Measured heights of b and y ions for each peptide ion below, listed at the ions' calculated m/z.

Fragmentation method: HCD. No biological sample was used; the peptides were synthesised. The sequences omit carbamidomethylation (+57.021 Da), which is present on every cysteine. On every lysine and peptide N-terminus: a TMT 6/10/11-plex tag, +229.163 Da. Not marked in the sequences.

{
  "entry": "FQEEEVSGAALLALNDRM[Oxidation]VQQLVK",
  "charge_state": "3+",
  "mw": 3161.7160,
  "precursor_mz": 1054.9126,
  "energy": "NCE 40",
  "peaks": {"376.276": [999, "y1"],"377.239": [539, "b1"],"475.344": [340, "y2"],"505.297": [390, "b2"],"588.428": [210, "y3"],"634.340": [400, "b3"],"716.487": [130, "y4"],"763.382": [380, "b4"],"844.545": [110, "y5"],"892.425": [759, "b5"],"943.614": [90, "y6"],"991.493": [340, "b6"],"1078.525": [160, "b7"],"1135.547": [100, "b8"],"1206.584": [190, "b9"],"1277.621": [260, "b10"],"1390.705": [120, "b11"],"1503.789": [60, "b12"]}
}

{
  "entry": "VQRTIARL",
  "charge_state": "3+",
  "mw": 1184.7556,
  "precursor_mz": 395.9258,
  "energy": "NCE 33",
  "peaks": {"132.102": [129, "y1"],"236.666": [21, "y4++"],"287.190": [11, "y5++"],"288.203": [54, "y2"],"307.203": [483, "b3++"],"329.239": [601, "b1"],"357.727": [172, "b4++"],"359.240": [999, "y3"],"365.240": [32, "y6++"],"414.269": [269, "b5++"],"429.269": [183, "y7++"],"449.787": [473, "b6++"],"457.297": [376, "b2"],"472.324": [473, "y4"],"573.372": [505, "y5"],"714.446": [11, "b4"]}
}

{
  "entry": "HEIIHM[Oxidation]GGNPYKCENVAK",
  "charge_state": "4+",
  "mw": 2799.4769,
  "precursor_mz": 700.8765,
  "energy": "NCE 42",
  "peaks": {"248.639": [90, "b2++"],"305.182": [50, "b3++"],"367.229": [270, "b1"],"376.276": [340, "y1"],"430.253": [250, "b5++"],"447.313": [380, "y2"],"496.272": [879, "b2"],"503.771": [30, "b6++"],"546.381": [130, "y3"],"609.356": [999, "b3"],"617.814": [50, "b9++"],"653.881": [90, "y7++"],"660.424": [120, "y4"],"722.440": [749, "b4"],"735.413": [40, "y8++"],"783.939": [370, "y9++"],"789.467": [80, "y5"],"840.961": [40, "y10++"],"859.499": [70, "b5"],"869.472": [30, "y11++"],"897.982": [200, "y12++"],"949.497": [130, "y6"]}
}

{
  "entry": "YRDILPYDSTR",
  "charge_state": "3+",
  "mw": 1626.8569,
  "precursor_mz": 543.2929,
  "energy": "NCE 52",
  "peaks": {"175.119": [529, "y1"],"275.171": [260, "b2++"],"276.167": [60, "y2"],"332.684": [999, "b3++"],"363.199": [549, "y3"],"389.226": [130, "b4++"],"393.234": [180, "b1"],"445.768": [120, "b5++"],"478.226": [100, "y4"],"494.295": [50, "b6++"],"549.335": [40, "b2"],"641.289": [110, "y5"],"664.362": [120, "b3"],"738.342": [130, "y6"],"777.446": [20, "b4"],"890.530": [30, "b5"]}
}

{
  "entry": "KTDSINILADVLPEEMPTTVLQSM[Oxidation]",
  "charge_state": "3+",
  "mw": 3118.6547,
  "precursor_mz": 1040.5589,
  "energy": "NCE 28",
  "peaks": {"166.053": [80, "y1"],"253.085": [290, "y2"],"381.144": [110, "y3"],"402.255": [30, "b3++"],"494.228": [150, "y4"],"559.335": [50, "b6++"],"593.296": [30, "y5"],"615.877": [120, "b7++"],"672.419": [170, "b8++"],"694.344": [20, "y6"],"707.937": [160, "b9++"],"765.451": [769, "b10++"],"803.503": [40, "b3"],"814.985": [859, "b11++"],"871.527": [999, "b12++"],"892.444": [140, "y8"],"920.053": [20, "b13++"],"984.575": [40, "b14++"],"1023.485": [20, "y9"],"1049.096": [190, "b15++"],"1114.616": [270, "b16++"],"1313.724": [30, "b20++"],"1370.266": [30, "b21++"],"1378.623": [140, "y12"],"1491.707": [20, "y13"],"1529.894": [20, "b10"],"1742.046": [50, "b12"]}
}

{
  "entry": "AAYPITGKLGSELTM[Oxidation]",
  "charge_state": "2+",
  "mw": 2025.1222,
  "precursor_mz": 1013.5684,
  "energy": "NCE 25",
  "peaks": {"267.101": [50, "y2"],"301.207": [160, "b1"],"372.244": [320, "b2"],"380.185": [30, "y3"],"535.308": [999, "b3"],"596.260": [20, "y5"],"630.889": [90, "b8++"],"632.361": [20, "b4"],"687.431": [170, "b9++"],"715.942": [70, "b10++"],"745.445": [150, "b5"],"746.418": [150, "y12++"],"759.458": [100, "b11++"],"766.365": [50, "y7"],"823.980": [460, "b12++"],"827.950": [60, "y13++"],"846.492": [150, "b6"],"880.522": [619, "b13++"],"903.514": [50, "b7"],"931.045": [679, "b14++"],"1180.645": [50, "y9"],"1260.772": [40, "b8"],"1281.692": [40, "y10"],"1373.856": [30, "b9"],"1491.829": [190, "y12"]}
}

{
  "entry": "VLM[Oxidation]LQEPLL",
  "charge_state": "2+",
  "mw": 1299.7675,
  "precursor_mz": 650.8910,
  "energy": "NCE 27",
  "peaks": {"132.102": [10, "y1"],"245.186": [120, "y2"],"329.239": [20, "b1"],"342.239": [999, "y3"],"442.323": [40, "b2"],"471.281": [100, "y4"],"589.358": [200, "b3"],"702.442": [200, "b4"],"830.501": [240, "b5"],"959.543": [979, "b6"],"1169.680": [20, "b8"]}
}

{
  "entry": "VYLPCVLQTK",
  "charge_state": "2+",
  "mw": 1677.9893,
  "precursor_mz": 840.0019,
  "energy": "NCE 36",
  "peaks": {"329.239": [589, "b1"],"376.276": [230, "y1"],"477.323": [280, "y2"],"492.302": [959, "b2"],"537.813": [70, "y7++"],"594.355": [10, "y8++"],"605.382": [999, "y3"],"702.439": [10, "b4"],"718.466": [220, "y4"],"817.534": [80, "y5"],"862.469": [80, "b5"],"961.538": [90, "b6"],"977.565": [60, "y6"],"1074.622": [829, "b7"],"1187.702": [120, "y8"],"1202.681": [40, "b8"],"1303.728": [20, "b9"],"1350.765": [160, "y9"]}
}

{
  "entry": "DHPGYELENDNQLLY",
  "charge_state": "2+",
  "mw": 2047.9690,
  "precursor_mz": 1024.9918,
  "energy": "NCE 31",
  "peaks": {"182.081": [20, "y1"],"295.165": [50, "y2"],"345.197": [170, "b1"],"482.256": [689, "b2"],"521.264": [120, "b7++"],"579.309": [30, "b3"],"585.785": [220, "b8++"],"636.330": [70, "b4"],"642.807": [130, "b9++"],"700.320": [450, "b10++"],"757.341": [609, "b11++"],"799.394": [180, "b5"],"821.371": [999, "b12++"],"877.913": [210, "b13++"],"928.436": [190, "b6"],"934.455": [40, "b14++"],"1041.520": [120, "b7"],"1170.563": [110, "b8"],"1284.606": [30, "b9"],"1399.633": [40, "b10"],"1513.676": [30, "b11"]}
}

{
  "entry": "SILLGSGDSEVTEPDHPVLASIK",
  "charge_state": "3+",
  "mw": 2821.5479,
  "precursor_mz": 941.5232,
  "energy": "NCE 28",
  "peaks": {"317.202": [70, "b1"],"376.276": [180, "y1"],"430.286": [130, "b2"],"478.821": [110, "y7++"],"489.360": [80, "y2"],"543.370": [230, "b3"],"547.350": [310, "y8++"],"576.392": [210, "y3"],"647.429": [240, "y4"],"653.390": [859, "y10++"],"656.454": [270, "b4"],"713.476": [70, "b5"],"717.911": [80, "y11++"],"760.513": [210, "y5"],"768.435": [130, "y12++"],"800.508": [70, "b6"],"817.969": [80, "y13++"],"857.529": [30, "b7"],"859.581": [90, "y6"],"882.491": [10, "y14++"],"926.007": [190, "y15++"],"933.968": [679, "b16++"],"956.634": [999, "y7"],"972.556": [190, "b8"],"982.494": [50, "b17++"],"983.520": [20, "y16++"],"1012.031": [30, "y17++"],"1032.028": [120, "b18++"],"1055.547": [20, "y18++"],"1059.588": [30, "b9"],"1084.058": [140, "y19++"],"1088.570": [110, "b19++"],"1093.693": [40, "y8"],"1124.089": [80, "b20++"],"1140.600": [70, "y20++"],"1167.605": [30, "b21++"],"1188.631": [140, "b10"],"1197.142": [50, "y21++"],"1208.720": [30, "y9"],"1224.147": [20, "b22++"],"1253.684": [20, "y22++"],"1287.699": [90, "b11"],"1305.773": [200, "y10"],"1388.747": [50, "b12"],"1434.815": [20, "y11"],"1517.790": [210, "b13"],"1535.863": [20, "y12"],"1729.869": [50, "b15"]}
}

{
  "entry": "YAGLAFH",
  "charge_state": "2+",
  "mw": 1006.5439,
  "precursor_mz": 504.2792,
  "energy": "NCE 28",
  "peaks": {"156.077": [999, "y1"],"303.145": [170, "y2"],"374.182": [40, "y3"],"393.234": [30, "b1"],"464.271": [30, "b2"],"521.292": [120, "b3"],"615.325": [10, "y6"],"634.376": [360, "b4"],"705.413": [979, "b5"],"852.482": [779, "b6"]}
}

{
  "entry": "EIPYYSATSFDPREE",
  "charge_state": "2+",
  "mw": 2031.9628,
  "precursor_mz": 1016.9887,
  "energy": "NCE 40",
  "peaks": {"359.213": [579, "b1"],"433.204": [20, "y3"],"472.297": [200, "b2"],"530.257": [999, "y4"],"569.350": [30, "b3"],"732.413": [40, "b4"],"895.476": [20, "b5"]}
}